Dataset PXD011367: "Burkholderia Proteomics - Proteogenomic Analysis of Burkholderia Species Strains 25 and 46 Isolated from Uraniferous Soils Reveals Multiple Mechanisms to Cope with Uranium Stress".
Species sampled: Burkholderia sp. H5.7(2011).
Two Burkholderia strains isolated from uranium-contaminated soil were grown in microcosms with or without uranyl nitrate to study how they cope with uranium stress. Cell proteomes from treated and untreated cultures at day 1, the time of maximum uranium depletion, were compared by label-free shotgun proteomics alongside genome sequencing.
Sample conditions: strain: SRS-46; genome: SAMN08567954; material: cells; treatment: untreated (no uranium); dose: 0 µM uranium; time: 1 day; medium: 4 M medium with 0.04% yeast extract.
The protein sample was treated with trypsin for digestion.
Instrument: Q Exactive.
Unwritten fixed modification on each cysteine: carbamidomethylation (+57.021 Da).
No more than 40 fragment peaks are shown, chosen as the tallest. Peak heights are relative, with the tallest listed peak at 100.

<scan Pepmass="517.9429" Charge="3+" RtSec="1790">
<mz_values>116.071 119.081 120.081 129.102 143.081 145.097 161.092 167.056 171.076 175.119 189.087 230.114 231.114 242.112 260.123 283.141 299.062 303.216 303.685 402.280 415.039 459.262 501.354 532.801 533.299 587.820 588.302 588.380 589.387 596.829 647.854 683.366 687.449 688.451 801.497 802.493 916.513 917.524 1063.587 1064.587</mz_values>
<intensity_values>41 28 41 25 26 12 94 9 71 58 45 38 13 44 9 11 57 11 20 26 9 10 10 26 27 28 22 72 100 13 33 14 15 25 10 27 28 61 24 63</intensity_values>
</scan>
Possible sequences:
#1 TSATQFDNVSVVKR | 99%
Formula: C66H110N20O23 | Mass error: +1.0 ppm | Matched intensity: 48% | Backbone bonds with an ion: 11 of 13 | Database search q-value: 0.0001 | Order not fixed by the main ion series: T1-S2, T4-Q5
Fragment assignments:
ion	m/z
F immonium	120.081
a(2)	161.092
b(2)-H2O	171.076
y(1)	175.119
b(2)	189.087
TQ internal	230.114
b(3)-H2O	242.112
b(3)	260.123
y(2)	303.216
y(3)	402.280
y(4)	501.354
y(10)-NH3(2+)	587.820
y(5)	588.380
y(6)	687.449
y(7)	801.497
y(8)	916.513
y(9)	1063.587